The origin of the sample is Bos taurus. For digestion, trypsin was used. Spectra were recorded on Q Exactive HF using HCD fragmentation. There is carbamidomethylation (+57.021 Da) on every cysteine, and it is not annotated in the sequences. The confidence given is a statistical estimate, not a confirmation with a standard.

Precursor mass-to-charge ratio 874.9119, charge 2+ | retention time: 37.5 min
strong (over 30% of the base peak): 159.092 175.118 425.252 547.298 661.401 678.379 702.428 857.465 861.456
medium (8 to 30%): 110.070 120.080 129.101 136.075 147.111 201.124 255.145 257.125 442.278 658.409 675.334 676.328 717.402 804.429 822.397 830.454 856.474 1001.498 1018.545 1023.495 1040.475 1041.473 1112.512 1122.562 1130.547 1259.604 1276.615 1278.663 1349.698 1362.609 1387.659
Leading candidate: GTWGAEER(cit)GSGIPFQR
Conf.: low
Also possible: none close
Annotated peaks: 175.118: y1, 547.298: y4, 717.402: y6, 804.429: y7, 861.456: y8, 1018.545: y9, 1276.615: y11, 1130.547: y10-17, 1259.604: y11-17, 1387.659: y13-17, 120.080: F immonium, 159.092: W immonium